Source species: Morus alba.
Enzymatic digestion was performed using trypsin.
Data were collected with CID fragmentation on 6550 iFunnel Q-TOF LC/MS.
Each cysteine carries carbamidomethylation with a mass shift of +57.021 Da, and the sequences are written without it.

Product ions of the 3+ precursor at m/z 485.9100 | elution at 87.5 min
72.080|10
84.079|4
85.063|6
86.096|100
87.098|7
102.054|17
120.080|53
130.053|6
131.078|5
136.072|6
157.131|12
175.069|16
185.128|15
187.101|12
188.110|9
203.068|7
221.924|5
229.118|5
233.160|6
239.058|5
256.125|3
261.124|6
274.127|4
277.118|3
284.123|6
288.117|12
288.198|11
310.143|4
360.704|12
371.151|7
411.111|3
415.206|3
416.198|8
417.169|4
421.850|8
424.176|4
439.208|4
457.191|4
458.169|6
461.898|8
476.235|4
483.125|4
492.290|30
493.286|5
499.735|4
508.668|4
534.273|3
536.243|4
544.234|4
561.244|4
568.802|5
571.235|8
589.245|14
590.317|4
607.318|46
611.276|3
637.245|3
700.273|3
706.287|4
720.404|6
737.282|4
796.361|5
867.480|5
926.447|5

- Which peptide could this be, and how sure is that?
  DSVSAEFLDGFLR
ID confidence: 99%

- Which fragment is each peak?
  * 72.080 = immonium V
* 86.096 = immonium L/I
* 87.098 = immonium L/I M+1
* 102.054 = immonium E
* 120.080 = immonium F
* 175.069 = a2
* 203.068 = b2
* 229.118 = int LD
* 277.118 = int EF
* 284.123 = b3-H2O
* 288.117 = int SAE
* 288.198 = y2
* 360.704 = y6++
* 371.151 = b4-H2O
* 492.290 = y4
* 534.273 = y9++
* 571.235 = b6-H2O
* 589.245 = b6
* 607.318 = y5
* 720.404 = y6
* 867.480 = y7

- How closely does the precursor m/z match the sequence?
  The theoretical m/z is 485.9087, which gives an error of +2.8 ppm.

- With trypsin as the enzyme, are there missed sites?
  None present.

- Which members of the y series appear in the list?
  y2, y4, y5, y6, y7 and y9.